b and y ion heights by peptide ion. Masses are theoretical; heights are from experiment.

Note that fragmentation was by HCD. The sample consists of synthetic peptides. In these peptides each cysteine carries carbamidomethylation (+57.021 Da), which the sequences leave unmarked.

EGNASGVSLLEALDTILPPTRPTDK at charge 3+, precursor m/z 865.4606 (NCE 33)
147.113 25 y1
187.071 34 b2
262.140 8 y2
301.114 130 b3
372.151 57 b4
407.725 17 y7 2+
456.251 146 y8 2+
459.183 15 b5
460.240 28 y4
512.793 11 y9 2+
516.205 9 b6
615.273 19 b7
616.341 17 y5
702.305 8 b8
717.389 14 y6
814.442 103 y7
833.954 22 y15 2+
890.496 19 y16 2+
911.495 999 y8
928.473 15 b10
947.038 11 y17 2+
990.554 57 y18 2+
1024.579 237 y9
1040.088 20 y19 2+
1057.516 10 b11
1068.599 36 y20 2+
1112.115 36 y21 2+
1128.553 30 b12
1137.663 64 y10
1147.634 18 y22 2+
1204.655 8 y23 2+
1224.635 9 b24 2+
1238.710 84 y11
1353.737 118 y12
1466.821 62 y13
1537.858 50 y14
1666.901 41 y15
1779.985 18 y16

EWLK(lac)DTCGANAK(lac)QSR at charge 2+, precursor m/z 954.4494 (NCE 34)
175.119 368 y1
262.151 209 y2
316.129 717 b2
390.210 380 y3
590.326 377 y4
661.363 307 y5
759.848 75 b12 2+
775.406 476 y6
846.443 166 y7
903.464 999 y8
1318.573 219 b11
1518.689 121 b12

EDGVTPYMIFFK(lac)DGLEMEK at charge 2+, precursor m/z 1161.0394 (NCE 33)
147.113 98 y1
245.077 120 b2
276.155 138 y2
302.098 564 b3
401.167 188 b4
407.196 284 y3
502.214 131 b5
536.238 322 y4
599.267 18 b6
649.323 83 y5
658.316 14 y10 2+
706.344 782 y6
780.378 64 y12 2+
821.371 510 y7
893.371 49 b8
910.436 83 y14 2+
960.960 12 y15 2+
1006.455 41 b9
1021.487 451 y8
1153.523 46 b10
1168.555 608 y9
1300.592 14 b11
1315.624 999 y10
1428.708 430 y11
1559.748 261 y12
1722.812 91 y13
1819.865 438 y14
1920.912 62 y15

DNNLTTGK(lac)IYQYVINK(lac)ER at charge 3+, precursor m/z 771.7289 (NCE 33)
175.119 999 y1
230.077 317 b2
304.162 142 y2
344.120 173 b3
504.278 87 y3
618.321 326 y4
731.405 654 y5
742.357 100 b12 2+
830.473 348 y6
916.437 104 b8
993.536 459 y7
1121.595 221 y8
1284.658 225 y9